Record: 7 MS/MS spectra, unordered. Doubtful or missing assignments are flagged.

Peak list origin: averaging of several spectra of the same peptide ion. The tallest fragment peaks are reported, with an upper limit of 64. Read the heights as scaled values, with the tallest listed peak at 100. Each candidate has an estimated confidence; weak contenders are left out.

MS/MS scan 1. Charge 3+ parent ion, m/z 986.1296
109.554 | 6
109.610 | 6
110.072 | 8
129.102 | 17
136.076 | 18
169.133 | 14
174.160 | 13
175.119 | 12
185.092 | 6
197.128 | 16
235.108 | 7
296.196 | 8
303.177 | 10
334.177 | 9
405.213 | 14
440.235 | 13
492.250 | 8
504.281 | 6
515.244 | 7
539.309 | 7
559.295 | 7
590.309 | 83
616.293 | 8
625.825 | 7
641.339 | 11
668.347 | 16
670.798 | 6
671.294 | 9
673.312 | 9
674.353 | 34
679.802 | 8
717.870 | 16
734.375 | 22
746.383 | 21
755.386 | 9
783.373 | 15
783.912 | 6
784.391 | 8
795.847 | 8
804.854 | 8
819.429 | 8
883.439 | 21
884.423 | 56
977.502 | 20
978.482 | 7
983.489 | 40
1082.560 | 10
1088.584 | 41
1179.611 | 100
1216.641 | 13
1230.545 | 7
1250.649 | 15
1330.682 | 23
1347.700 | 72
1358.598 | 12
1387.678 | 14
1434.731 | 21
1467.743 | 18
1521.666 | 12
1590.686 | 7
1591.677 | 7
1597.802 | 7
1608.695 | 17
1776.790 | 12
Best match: VGDKDTGPN[Deamidated]TGGMGAYSPAPVVTDEVHQR (99%)
Molecular formula: C124H194N36O46S
Annotation:
109.554 | 6 unassigned
109.610 | 6 unassigned
110.072 | 8 immonium H
129.102 | 17 a2
136.076 | 18 immonium Y
169.133 | 14 PV-CO internal
174.160 | 13 unassigned
175.119 | 12 y1
185.092 | 6 SP internal
197.128 | 16 PV internal
235.108 | 7 AY internal
296.196 | 8 PVV internal
303.177 | 10 y2
334.177 | 9 unassigned
405.213 | 14 unassigned
440.235 | 13 y3
492.250 | 8 y8++
504.281 | 6 unassigned
515.244 | 7 b5
539.309 | 7 y4
559.295 | 7 unassigned
590.309 | 83 y10++
616.293 | 8 b6
625.825 | 7 y11++
641.339 | 11 unassigned
668.347 | 16 y5
670.798 | 6 unassigned
671.294 | 9 b15-H2O++
673.312 | 9 b7
674.353 | 34 y12++
679.802 | 8 unassigned
717.870 | 16 y13++
734.375 | 22 unassigned
746.383 | 21 unassigned
755.386 | 9 unassigned
783.373 | 15 y6
783.912 | 6 unassigned
784.391 | 8 unassigned
795.847 | 8 unassigned
804.854 | 8 unassigned
819.429 | 8 unassigned
883.439 | 21 unassigned
884.423 | 56 y7
977.502 | 20 unassigned
978.482 | 7 unassigned
983.489 | 40 y8
1082.560 | 10 y9
1088.584 | 41 unassigned
1179.611 | 100 y10
1216.641 | 13 unassigned
1230.545 | 7 unassigned
1250.649 | 15 y11
1330.682 | 23 y12-NH3
1347.700 | 72 y12
1358.598 | 12 unassigned
1387.678 | 14 unassigned
1434.731 | 21 y13
1467.743 | 18 unassigned
1521.666 | 12 unassigned
1590.686 | 7 unassigned
1591.677 | 7 b17-H2O
1597.802 | 7 y14
1608.695 | 17 unassigned
1776.790 | 12 unassigned

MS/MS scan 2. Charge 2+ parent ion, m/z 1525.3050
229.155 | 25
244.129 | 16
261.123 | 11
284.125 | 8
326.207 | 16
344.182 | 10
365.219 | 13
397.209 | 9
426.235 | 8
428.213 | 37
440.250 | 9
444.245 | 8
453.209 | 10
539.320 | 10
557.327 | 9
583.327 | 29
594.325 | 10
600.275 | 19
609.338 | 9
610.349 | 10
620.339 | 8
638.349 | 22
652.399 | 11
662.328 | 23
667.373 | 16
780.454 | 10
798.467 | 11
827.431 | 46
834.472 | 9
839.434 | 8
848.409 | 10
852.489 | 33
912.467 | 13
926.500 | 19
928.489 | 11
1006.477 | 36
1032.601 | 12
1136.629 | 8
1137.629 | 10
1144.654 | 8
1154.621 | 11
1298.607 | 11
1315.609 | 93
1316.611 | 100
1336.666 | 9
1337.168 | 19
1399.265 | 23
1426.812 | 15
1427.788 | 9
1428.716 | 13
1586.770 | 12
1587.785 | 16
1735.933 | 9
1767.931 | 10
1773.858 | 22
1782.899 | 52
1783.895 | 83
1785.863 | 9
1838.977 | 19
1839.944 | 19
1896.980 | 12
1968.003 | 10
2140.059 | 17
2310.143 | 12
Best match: TVTAAILAGLGDALPVSALPPDGTWPMGTTR (90%)
Molecular formula: C136H221N35O42S
Annotation:
229.155 | 25 unassigned
244.129 | 16 TAA internal
261.123 | 11 unassigned
284.125 | 8 unassigned
326.207 | 16 unassigned
344.182 | 10 unassigned
365.219 | 13 unassigned
397.209 | 9 DALP internal
426.235 | 8 b5-H2O
428.213 | 37 unassigned
440.250 | 9 unassigned
444.245 | 8 b5
453.209 | 10 unassigned
539.320 | 10 b6-H2O
557.327 | 9 b6
583.327 | 29 unassigned
594.325 | 10 unassigned
600.275 | 19 unassigned
609.338 | 9 unassigned
610.349 | 10 unassigned
620.339 | 8 unassigned
638.349 | 22 unassigned
652.399 | 11 b7-H2O
662.328 | 23 y6
667.373 | 16 unassigned
780.454 | 10 b9-H2O
798.467 | 11 b9
827.431 | 46 unassigned
834.472 | 9 unassigned
839.434 | 8 unassigned
848.409 | 10 y7
852.489 | 33 unassigned
912.467 | 13 unassigned
926.500 | 19 unassigned
928.489 | 11 unassigned
1006.477 | 36 y9
1032.601 | 12 unassigned
1136.629 | 8 b13-H2O
1137.629 | 10 b13-H2O isotope
1144.654 | 8 unassigned
1154.621 | 11 b13
1298.607 | 11 y12-NH3
1315.609 | 93 y12
1316.611 | 100 y12 isotope
1336.666 | 9 unassigned
1337.168 | 19 unassigned
1399.265 | 23 unassigned
1426.812 | 15 unassigned
1427.788 | 9 unassigned
1428.716 | 13 y13
1586.770 | 12 y15
1587.785 | 16 y15 isotope
1735.933 | 9 unassigned
1767.931 | 10 unassigned
1773.858 | 22 unassigned
1782.899 | 52 y17
1783.895 | 83 y17 isotope
1785.863 | 9 unassigned
1838.977 | 19 unassigned
1839.944 | 19 unassigned
1896.980 | 12 unassigned
1968.003 | 10 unassigned
2140.059 | 17 unassigned
2310.143 | 12 unassigned

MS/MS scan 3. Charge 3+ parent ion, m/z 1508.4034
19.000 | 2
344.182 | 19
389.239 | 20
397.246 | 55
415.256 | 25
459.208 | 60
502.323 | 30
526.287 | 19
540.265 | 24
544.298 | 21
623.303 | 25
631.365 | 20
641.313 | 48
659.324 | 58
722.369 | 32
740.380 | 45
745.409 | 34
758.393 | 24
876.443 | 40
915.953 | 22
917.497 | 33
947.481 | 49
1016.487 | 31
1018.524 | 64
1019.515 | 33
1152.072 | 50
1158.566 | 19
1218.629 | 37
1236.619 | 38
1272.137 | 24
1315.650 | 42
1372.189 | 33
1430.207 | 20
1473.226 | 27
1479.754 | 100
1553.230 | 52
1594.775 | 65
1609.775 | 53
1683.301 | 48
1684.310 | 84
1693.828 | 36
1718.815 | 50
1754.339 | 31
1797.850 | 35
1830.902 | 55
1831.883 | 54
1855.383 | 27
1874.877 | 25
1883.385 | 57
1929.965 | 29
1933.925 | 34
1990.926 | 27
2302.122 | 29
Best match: TVTIEDVGNSAAFLC[Carbamidomethyl]SDLSAGISGEVVHVDGGFSIAAMNELELK (99%)
Molecular formula: C195H312N50O69S2
Organism: Escherichia coli
Annotation:
19.000 | 2 unassigned
344.182 | 19 TIE internal
389.239 | 20 y3
397.246 | 55 b4-H2O
415.256 | 25 b4
459.208 | 60 TIED internal
502.323 | 30 y4
526.287 | 19 b5-H2O
540.265 | 24 unassigned
544.298 | 21 b5
623.303 | 25 unassigned
631.365 | 20 y5
641.313 | 48 b6-H2O
659.324 | 58 b6
722.369 | 32 unassigned
740.380 | 45 y14++
745.409 | 34 y6
758.393 | 24 b7
876.443 | 40 y7
915.953 | 22 y17++
917.497 | 33 unassigned
947.481 | 49 y8
1016.487 | 31 b10
1018.524 | 64 y9
1019.515 | 33 y9 isotope
1152.072 | 50 unassigned
1158.566 | 19 b12
1218.629 | 37 y11
1236.619 | 38 y24++
1272.137 | 24 y25++
1315.650 | 42 y26++
1372.189 | 33 y27++
1430.207 | 20 unassigned
1473.226 | 27 y29++
1479.754 | 100 y14
1553.230 | 52 y30++
1594.775 | 65 y15
1609.775 | 53 y31++
1683.301 | 48 y32++
1684.310 | 84 unassigned
1693.828 | 36 y16
1718.815 | 50 y33++
1754.339 | 31 y34++
1797.850 | 35 y35++
1830.902 | 55 y17
1831.883 | 54 y17 isotope
1855.383 | 27 unassigned
1874.877 | 25 y37-NH3++
1883.385 | 57 y37++
1929.965 | 29 y18
1933.925 | 34 unassigned
1990.926 | 27 unassigned
2302.122 | 29 y22

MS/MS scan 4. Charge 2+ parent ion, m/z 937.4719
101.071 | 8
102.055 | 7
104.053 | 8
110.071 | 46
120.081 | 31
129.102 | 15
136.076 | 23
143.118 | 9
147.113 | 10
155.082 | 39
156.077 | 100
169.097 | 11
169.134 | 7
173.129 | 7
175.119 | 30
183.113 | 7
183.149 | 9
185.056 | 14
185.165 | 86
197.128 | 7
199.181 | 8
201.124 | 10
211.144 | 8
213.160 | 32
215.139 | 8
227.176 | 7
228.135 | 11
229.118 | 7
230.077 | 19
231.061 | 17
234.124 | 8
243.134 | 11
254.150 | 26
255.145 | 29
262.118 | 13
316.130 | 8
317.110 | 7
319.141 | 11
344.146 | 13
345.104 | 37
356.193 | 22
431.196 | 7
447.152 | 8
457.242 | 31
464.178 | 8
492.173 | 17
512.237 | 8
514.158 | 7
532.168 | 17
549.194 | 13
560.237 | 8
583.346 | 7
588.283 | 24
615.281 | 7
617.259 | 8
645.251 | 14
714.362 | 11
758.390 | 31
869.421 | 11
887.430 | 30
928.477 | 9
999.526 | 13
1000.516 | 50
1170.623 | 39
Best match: VINDN[Deamidated]FGIIEGLMTTVH (55%) / VIN[Deamidated]DNFGIIEGLMTTVH (45%)
Positional isomers that this scan does not fully resolve.
Organism: Escherichia coli
Annotation, taking the likeliest candidate:
101.071 | 8 unassigned
102.055 | 7 immonium E
104.053 | 8 immonium M
110.071 | 46 immonium H
120.081 | 31 immonium F
129.102 | 15 unassigned
136.076 | 23 unassigned
143.118 | 9 unassigned
147.113 | 10 unassigned
155.082 | 39 unassigned
156.077 | 100 y1
169.097 | 11 unassigned
169.134 | 7 unassigned
173.129 | 7 TV-CO internal
175.119 | 30 unassigned
183.113 | 7 TV-H2O internal
183.149 | 9 unassigned
185.056 | 14 unassigned
185.165 | 86 a2
197.128 | 7 unassigned
199.181 | 8 II-CO internal
201.124 | 10 TV internal
211.144 | 8 unassigned
213.160 | 32 b2
215.139 | 8 IE-CO internal
227.176 | 7 II internal
228.135 | 11 IN internal
229.118 | 7 unassigned
230.077 | 19 ND internal
231.061 | 17 DN[Deamidated] internal
234.124 | 8 unassigned
243.134 | 11 IE internal
254.150 | 26 unassigned
255.145 | 29 y2
262.118 | 13 unassigned
316.130 | 8 unassigned
317.110 | 7 unassigned
319.141 | 11 unassigned
344.146 | 13 unassigned
345.104 | 37 NDN[Deamidated] internal
356.193 | 22 y3
431.196 | 7 EGLM internal
447.152 | 8 unassigned
457.242 | 31 y4
464.178 | 8 unassigned
492.173 | 17 NDN[Deamidated]F internal
512.237 | 8 unassigned
514.158 | 7 unassigned
532.168 | 17 unassigned
549.194 | 13 unassigned
560.237 | 8 unassigned
583.346 | 7 unassigned
588.283 | 24 y5
615.281 | 7 unassigned
617.259 | 8 unassigned
645.251 | 14 unassigned
714.362 | 11 unassigned
758.390 | 31 y7
869.421 | 11 y8-H2O
887.430 | 30 y8
928.477 | 9 unassigned
999.526 | 13 unassigned
1000.516 | 50 y9
1170.623 | 39 y11

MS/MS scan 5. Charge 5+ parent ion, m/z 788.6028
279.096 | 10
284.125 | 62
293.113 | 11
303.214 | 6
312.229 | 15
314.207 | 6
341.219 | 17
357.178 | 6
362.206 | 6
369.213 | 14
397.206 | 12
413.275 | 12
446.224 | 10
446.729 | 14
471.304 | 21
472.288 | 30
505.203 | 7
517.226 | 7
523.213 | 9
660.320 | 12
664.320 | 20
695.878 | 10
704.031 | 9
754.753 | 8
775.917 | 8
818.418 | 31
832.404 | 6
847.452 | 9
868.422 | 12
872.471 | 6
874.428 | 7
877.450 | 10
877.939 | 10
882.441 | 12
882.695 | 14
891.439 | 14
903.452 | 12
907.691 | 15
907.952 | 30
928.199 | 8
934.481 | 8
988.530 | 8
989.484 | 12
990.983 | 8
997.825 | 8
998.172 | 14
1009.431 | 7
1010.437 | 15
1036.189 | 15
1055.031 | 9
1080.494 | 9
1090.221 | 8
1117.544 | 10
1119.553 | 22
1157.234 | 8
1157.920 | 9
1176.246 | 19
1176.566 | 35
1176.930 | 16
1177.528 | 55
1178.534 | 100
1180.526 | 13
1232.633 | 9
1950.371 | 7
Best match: VLVTGGSGYIGSHTC[Carbamidomethyl]VQLLQN[Deamidated]GHDVIILDNLC[Carbamidomethyl]NSKR (85%)
Molecular formula: C168H276N50O55S2
Organism: Escherichia coli
Annotation:
279.096 | 10 unassigned
284.125 | 62 unassigned
293.113 | 11 unassigned
303.214 | 6 y2
312.229 | 15 b3
314.207 | 6 LVT internal
341.219 | 17 VQL internal
357.178 | 6 LQN[Deamidated] internal
362.206 | 6 unassigned
369.213 | 14 unassigned
397.206 | 12 unassigned
413.275 | 12 b4
446.224 | 10 y7++
446.729 | 14 unassigned
471.304 | 21 unassigned
472.288 | 30 unassigned
505.203 | 7 unassigned
517.226 | 7 unassigned
523.213 | 9 unassigned
660.320 | 12 unassigned
664.320 | 20 y5
695.878 | 10 unassigned
704.031 | 9 y18+++
754.753 | 8 unassigned
775.917 | 8 unassigned
818.418 | 31 unassigned
832.404 | 6 b24+++
847.452 | 9 unassigned
868.422 | 12 unassigned
872.471 | 6 unassigned
874.428 | 7 y7-NH3
877.450 | 10 y15++
877.939 | 10 y15++ isotope
882.441 | 12 unassigned
882.695 | 14 unassigned
891.439 | 14 y7
903.452 | 12 unassigned
907.691 | 15 unassigned
907.952 | 30 unassigned
928.199 | 8 unassigned
934.481 | 8 unassigned
988.530 | 8 unassigned
989.484 | 12 unassigned
990.983 | 8 unassigned
997.825 | 8 unassigned
998.172 | 14 y26+++
1009.431 | 7 unassigned
1010.437 | 15 unassigned
1036.189 | 15 unassigned
1055.031 | 9 unassigned
1080.494 | 9 unassigned
1090.221 | 8 y28+++
1117.544 | 10 unassigned
1119.553 | 22 y9
1157.234 | 8 y31+++
1157.920 | 9 unassigned
1176.246 | 19 y32+++
1176.566 | 35 y32+++ isotope
1176.930 | 16 unassigned
1177.528 | 55 unassigned
1178.534 | 100 unassigned
1180.526 | 13 unassigned
1232.633 | 9 y10
1950.371 | 7 unassigned

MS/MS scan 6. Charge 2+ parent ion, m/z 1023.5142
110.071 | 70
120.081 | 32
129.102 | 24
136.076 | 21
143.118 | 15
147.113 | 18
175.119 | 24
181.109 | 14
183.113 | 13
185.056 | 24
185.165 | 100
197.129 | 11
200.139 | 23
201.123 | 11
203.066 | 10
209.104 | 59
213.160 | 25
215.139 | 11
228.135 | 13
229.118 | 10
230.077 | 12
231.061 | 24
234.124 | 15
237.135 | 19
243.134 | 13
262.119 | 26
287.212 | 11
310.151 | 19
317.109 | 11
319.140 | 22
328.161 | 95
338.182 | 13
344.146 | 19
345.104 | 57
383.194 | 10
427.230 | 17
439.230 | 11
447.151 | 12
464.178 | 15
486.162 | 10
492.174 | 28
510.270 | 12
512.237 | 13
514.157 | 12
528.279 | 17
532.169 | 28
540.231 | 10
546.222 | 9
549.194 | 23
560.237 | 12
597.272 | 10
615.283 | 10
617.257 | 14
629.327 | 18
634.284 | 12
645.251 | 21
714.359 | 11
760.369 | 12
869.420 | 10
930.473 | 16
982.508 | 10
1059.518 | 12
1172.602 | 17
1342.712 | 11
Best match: VIN[Deamidated]DNFGIIEGLMTTVHAT (55%) / VINDN[Deamidated]FGIIEGLMTTVHAT (40%)
Positional isomers that this scan does not fully resolve.
Organism: Escherichia coli
Annotation, taking the likeliest candidate:
110.071 | 70 immonium H
120.081 | 32 immonium F
129.102 | 24 unassigned
136.076 | 21 unassigned
143.118 | 15 unassigned
147.113 | 18 unassigned
175.119 | 24 unassigned
181.109 | 14 unassigned
183.113 | 13 unassigned
185.056 | 24 unassigned
185.165 | 100 a2
197.129 | 11 unassigned
200.139 | 23 unassigned
201.123 | 11 unassigned
203.066 | 10 unassigned
209.104 | 59 unassigned
213.160 | 25 b2
215.139 | 11 unassigned
228.135 | 13 unassigned
229.118 | 10 unassigned
230.077 | 12 unassigned
231.061 | 24 unassigned
234.124 | 15 unassigned
237.135 | 19 unassigned
243.134 | 13 unassigned
262.119 | 26 unassigned
287.212 | 11 unassigned
310.151 | 19 y3-H2O
317.109 | 11 unassigned
319.140 | 22 NFG internal
328.161 | 95 y3
338.182 | 13 TVH internal
344.146 | 19 IN[Deamidated]D internal
345.104 | 57 N[Deamidated]DN internal
383.194 | 10 unassigned
427.230 | 17 y4
439.230 | 11 TTVH internal
447.151 | 12 unassigned
464.178 | 15 unassigned
486.162 | 10 unassigned
492.174 | 28 N[Deamidated]DNF internal
510.270 | 12 y5-H2O
512.237 | 13 unassigned
514.157 | 12 unassigned
528.279 | 17 y5
532.169 | 28 unassigned
540.231 | 10 b5-NH3
546.222 | 9 unassigned
549.194 | 23 unassigned
560.237 | 12 unassigned
597.272 | 10 unassigned
615.283 | 10 unassigned
617.257 | 14 unassigned
629.327 | 18 y6
634.284 | 12 unassigned
645.251 | 21 unassigned
714.359 | 11 unassigned
760.369 | 12 y7
869.420 | 10 unassigned
930.473 | 16 y9
982.508 | 10 unassigned
1059.518 | 12 y10
1172.602 | 17 y11
1342.712 | 11 y13

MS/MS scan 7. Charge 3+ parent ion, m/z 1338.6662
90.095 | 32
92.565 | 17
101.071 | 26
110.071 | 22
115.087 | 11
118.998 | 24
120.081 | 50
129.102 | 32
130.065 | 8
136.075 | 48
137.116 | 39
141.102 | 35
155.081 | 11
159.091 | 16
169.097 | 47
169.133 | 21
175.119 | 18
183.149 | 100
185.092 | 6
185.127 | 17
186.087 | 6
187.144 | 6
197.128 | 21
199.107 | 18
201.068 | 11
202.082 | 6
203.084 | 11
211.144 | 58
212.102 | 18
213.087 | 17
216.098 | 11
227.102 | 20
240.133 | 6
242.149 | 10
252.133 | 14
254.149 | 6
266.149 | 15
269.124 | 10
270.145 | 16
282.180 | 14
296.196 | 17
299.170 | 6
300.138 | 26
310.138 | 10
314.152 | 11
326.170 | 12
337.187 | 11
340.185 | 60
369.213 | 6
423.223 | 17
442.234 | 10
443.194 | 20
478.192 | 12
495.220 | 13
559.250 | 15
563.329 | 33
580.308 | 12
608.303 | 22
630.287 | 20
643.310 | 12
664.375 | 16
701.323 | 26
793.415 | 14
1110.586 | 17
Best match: VCPIETPEGPN[Deamidated]IGLINSLSVYAQTNEYGFLETPYRK (20%) / VCPIETPEGPNIGLINSLSVYAQTN[Deamidated]EYGFLETPYRK (20%) / VCPIETPEGPNIGLIN[Deamidated]SLSVYAQTNEYGFLETPYRK (20%)
Positional isomers that this scan does not fully resolve.
Annotation, taking the likeliest candidate:
90.095 | 32 unassigned
92.565 | 17 unassigned
101.071 | 26 immonium Q
110.071 | 22 unassigned
115.087 | 11 unassigned
118.998 | 24 unassigned
120.081 | 50 immonium F
129.102 | 32 y1-H2O
130.065 | 8 unassigned
136.075 | 48 immonium Y
137.116 | 39 unassigned
141.102 | 35 unassigned
155.081 | 11 unassigned
159.091 | 16 unassigned
169.097 | 47 unassigned
169.133 | 21 unassigned
175.119 | 18 unassigned
183.149 | 100 unassigned
185.092 | 6 unassigned
185.127 | 17 unassigned
186.087 | 6 unassigned
187.144 | 6 unassigned
197.128 | 21 unassigned
199.107 | 18 unassigned
201.068 | 11 unassigned
202.082 | 6 unassigned
203.084 | 11 b2
211.144 | 58 unassigned
212.102 | 18 unassigned
213.087 | 17 unassigned
216.098 | 11 unassigned
227.102 | 20 unassigned
240.133 | 6 unassigned
242.149 | 10 unassigned
252.133 | 14 unassigned
254.149 | 6 unassigned
266.149 | 15 unassigned
269.124 | 10 unassigned
270.145 | 16 unassigned
282.180 | 14 unassigned
296.196 | 17 unassigned
299.170 | 6 unassigned
300.138 | 26 b3
310.138 | 10 unassigned
314.152 | 11 unassigned
326.170 | 12 unassigned
337.187 | 11 unassigned
340.185 | 60 unassigned
369.213 | 6 unassigned
423.223 | 17 unassigned
442.234 | 10 unassigned
443.194 | 20 unassigned
478.192 | 12 unassigned
495.220 | 13 unassigned
559.250 | 15 unassigned
563.329 | 33 y4
580.308 | 12 unassigned
608.303 | 22 unassigned
630.287 | 20 unassigned
643.310 | 12 b6
664.375 | 16 y5
701.323 | 26 unassigned
793.415 | 14 y6
1110.586 | 17 y9

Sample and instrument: The analysed material came from Escherichia coli. Spectra were acquired by HCD fragmentation.